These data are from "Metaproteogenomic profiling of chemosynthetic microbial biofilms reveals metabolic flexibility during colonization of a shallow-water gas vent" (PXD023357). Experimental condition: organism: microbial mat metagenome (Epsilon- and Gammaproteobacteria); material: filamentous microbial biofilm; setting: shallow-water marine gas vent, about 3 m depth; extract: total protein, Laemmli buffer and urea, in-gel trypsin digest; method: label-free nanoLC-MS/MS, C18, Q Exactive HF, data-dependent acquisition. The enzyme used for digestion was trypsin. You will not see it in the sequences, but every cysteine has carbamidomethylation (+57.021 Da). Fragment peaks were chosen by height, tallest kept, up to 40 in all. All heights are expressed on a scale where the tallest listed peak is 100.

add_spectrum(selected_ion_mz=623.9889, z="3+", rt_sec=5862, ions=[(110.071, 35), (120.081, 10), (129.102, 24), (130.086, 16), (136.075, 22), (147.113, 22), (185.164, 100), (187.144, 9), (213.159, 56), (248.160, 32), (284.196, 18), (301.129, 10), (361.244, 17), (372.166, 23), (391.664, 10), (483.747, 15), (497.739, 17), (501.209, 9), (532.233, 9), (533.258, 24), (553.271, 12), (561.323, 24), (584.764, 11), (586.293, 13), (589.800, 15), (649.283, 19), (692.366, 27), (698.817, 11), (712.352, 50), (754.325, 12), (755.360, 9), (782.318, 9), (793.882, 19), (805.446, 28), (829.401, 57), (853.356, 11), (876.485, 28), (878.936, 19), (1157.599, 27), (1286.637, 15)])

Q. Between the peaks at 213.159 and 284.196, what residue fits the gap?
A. Taking the difference yields 71.037, in agreement with alanine (A), residue mass 71.037.

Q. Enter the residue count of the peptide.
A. Number of residues: 17.

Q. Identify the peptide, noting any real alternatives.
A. IVAYHESGHALMAELTK
Reliability: confident, 99%

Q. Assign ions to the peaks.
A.
m/z 110.071: immonium H
m/z 129.102: y1-H2O
m/z 130.086: y1-NH3
m/z 136.075: immonium Y
m/z 147.113: y1
m/z 185.164: a2
m/z 213.159: b2
m/z 248.160: y2
m/z 284.196: b3
m/z 301.129: YH internal
m/z 361.244: y3
m/z 372.166: AYH internal
m/z 497.739: b9++
m/z 501.209: AYHE internal
m/z 533.258: b10++
m/z 553.271: y15+++
m/z 561.323: y5
m/z 586.293: y16+++
m/z 589.800: b11++
m/z 692.366: y6
m/z 712.352: y13++
m/z 755.360: b14++
m/z 793.882: y14++
m/z 805.446: y7
m/z 829.401: y15++
m/z 876.485: y8
m/z 878.936: y16++
m/z 1157.599: y11
m/z 1286.637: y12